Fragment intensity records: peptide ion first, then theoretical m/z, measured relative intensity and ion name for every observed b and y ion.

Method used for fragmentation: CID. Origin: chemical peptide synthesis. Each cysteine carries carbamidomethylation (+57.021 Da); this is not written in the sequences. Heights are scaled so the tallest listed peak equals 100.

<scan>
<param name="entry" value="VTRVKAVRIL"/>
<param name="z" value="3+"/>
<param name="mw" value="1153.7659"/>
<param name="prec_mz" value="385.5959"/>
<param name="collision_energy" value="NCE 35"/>
<mz_array>132.10 201.12 228.65 245.19 286.20 292.70 328.22 350.25 357.22 377.75 399.78 401.29 456.29 477.83 500.36 512.34 528.36 571.39 584.39 655.42 699.49</mz_array>
<intensity_array>5.0 6.0 1.0 1.0 13.0 13.0 30.0 7.0 13.0 4.0 1.0 24.0 18.0 31.0 31.0 11.0 100.0 55.0 25.0 1.0 1.0</intensity_array>
<assignment>"y1" "b2" "b4^2" "y2" "y5^2" "b5^2" "b6^2" "y6^2" "b3" "b7^2" "y7^2" "y3" "b4" "y8^2" "y4" "b9^2" "y9^2" "y5" "b5" "b6" "y6"</assignment>
</scan>

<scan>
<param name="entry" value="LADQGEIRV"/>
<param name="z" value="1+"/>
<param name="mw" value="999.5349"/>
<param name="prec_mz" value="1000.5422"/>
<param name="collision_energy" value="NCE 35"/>
<mz_array>387.27 573.34 614.28 701.39 727.36 816.42 883.46</mz_array>
<intensity_array>13.0 1.0 2.0 100.0 1.0 7.0 8.0</intensity_array>
<assignment>"y3" "y5" "b6" "y6" "b7" "y7" "b8"</assignment>
</scan>

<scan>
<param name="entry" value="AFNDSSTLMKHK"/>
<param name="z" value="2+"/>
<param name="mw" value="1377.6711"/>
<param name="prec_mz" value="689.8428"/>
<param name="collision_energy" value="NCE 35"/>
<mz_array>219.11 284.17 333.16 379.22 412.27 448.18 466.26 523.77 535.21 543.31 548.26 580.79 616.79 622.25 654.32 656.39 723.29 757.44 836.38 844.47 931.50 967.42 1046.53 1095.51 1160.57 1232.57</mz_array>
<intensity_array>10.0 34.0 6.0 2.0 20.0 34.0 12.0 7.0 25.0 36.0 2.0 100.0 34.0 6.0 43.0 25.0 7.0 24.0 15.0 36.0 92.0 18.0 29.0 17.0 31.0 9.0</intensity_array>
<assignment>"b2" "y2" "b3" "y6^2" "y3" "b4" "y8^2" "y9^2" "b5" "y4" "b10^2" "y10^2" "b11^2" "b6" "y11^2" "y5" "b7" "y6" "b8" "y7" "y8" "b9" "y9" "b10" "y10" "b11"</assignment>
</scan>

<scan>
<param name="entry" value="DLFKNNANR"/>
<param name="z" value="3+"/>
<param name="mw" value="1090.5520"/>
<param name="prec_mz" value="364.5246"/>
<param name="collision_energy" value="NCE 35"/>
<mz_array>229.12 289.16 358.69 402.21 432.23</mz_array>
<intensity_array>15.0 6.0 11.0 3.0 100.0</intensity_array>
<assignment>"b2" "y2" "y6^2" "b7^2" "y7^2"</assignment>
</scan>

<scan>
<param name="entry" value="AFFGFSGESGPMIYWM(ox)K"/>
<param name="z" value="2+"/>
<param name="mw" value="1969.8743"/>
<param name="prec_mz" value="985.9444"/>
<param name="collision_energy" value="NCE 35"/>
<mz_array>294.15 366.18 423.20 480.23 521.25 564.76 570.27 629.29 643.29 657.30 701.31 714.32 756.37 774.85 803.36 843.37 876.89 887.42 930.40 950.43 1041.49 1084.47 1128.52 1215.51 1257.56 1314.59 1328.60 1401.62 1491.66 1548.69 1605.71 1677.74 1752.78 1824.78</mz_array>
<intensity_array>4.0 1.0 8.0 17.0 1.0 3.0 10.0 9.0 64.0 11.0 5.0 9.0 15.0 9.0 29.0 29.0 100.0 10.0 46.0 11.0 64.0 4.0 75.0 7.0 16.0 53.0 44.0 52.0 17.0 6.0 7.0 5.0 2.0 9.0</intensity_array>
<assignment>"y2" "b3" "b4" "y3" "y8^2" "y9^2" "b5" "y10^2" "y4" "b6" "y12^2" "b7" "y5" "y13^2" "y14^2" "b8" "y15^2" "y6" "b9" "y16^2" "y8" "b11" "y9" "b12" "y10" "y11" "b13" "y12" "b14" "y13" "y14" "b15" "y15" "b16"</assignment>
</scan>